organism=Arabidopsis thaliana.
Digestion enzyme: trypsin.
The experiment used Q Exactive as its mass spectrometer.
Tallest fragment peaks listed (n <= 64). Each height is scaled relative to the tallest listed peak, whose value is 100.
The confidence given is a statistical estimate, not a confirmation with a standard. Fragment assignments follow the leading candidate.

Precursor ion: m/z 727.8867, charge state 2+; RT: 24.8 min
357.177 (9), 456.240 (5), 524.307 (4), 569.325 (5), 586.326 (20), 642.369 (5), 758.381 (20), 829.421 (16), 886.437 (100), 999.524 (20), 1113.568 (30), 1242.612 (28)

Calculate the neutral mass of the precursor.
1453.759 Da, which is the difference m/z − 1.00728 multiplied by 2.

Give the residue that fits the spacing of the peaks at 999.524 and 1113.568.
Subtraction gives 114.044, which matches the residue mass of asparagine (N) (114.043).

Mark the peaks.
586.326 y5 | 758.381 y6 | 829.421 y7 | 886.437 y8 | 999.524 y9 | 1113.568 y10 | 1242.612 y11 | 456.240 b4 | 569.325 b5 | 357.177 internal LEN

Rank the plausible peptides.
VLENLGAD[Carbamidomethyl]PSNIR
Confidence: 90%

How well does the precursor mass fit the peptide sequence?
The theoretical value, m/z 727.8835, yields a relative error of +4.4 ppm.

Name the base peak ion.
The peak at m/z 886.437 comes from y8, that is, the last 8 residues (GADPSNIR), charge 1+.

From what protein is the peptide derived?
Chaperone protein ClpC1, chloroplastic (CLPC1, Q9FI56), residues 216 to 228; the same sequence is also encoded elsewhere (other genes: 4).

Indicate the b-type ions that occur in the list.
b4 and b5.